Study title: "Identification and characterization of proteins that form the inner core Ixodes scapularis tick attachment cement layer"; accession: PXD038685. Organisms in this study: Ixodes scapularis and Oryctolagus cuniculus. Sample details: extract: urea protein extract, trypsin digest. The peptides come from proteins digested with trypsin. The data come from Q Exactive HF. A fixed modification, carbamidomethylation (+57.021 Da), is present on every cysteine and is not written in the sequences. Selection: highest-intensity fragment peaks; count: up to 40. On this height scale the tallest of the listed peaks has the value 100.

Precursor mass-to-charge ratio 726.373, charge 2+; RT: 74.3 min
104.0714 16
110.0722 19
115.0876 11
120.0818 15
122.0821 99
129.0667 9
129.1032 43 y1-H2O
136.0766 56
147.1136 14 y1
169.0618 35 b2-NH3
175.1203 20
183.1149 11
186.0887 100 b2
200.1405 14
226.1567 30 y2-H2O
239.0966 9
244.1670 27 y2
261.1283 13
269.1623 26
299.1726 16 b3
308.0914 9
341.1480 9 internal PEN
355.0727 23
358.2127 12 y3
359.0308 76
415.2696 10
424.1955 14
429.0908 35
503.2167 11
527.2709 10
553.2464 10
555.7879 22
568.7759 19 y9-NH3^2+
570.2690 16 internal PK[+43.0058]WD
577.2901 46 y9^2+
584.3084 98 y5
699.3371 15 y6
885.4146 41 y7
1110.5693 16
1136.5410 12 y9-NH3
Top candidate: GQLPK[+43.0058]WDPENPK (90%)
PTMs: carbamylation on K5
Calculated mass: 1450.7205 Da
Share of listed intensity explained: 49%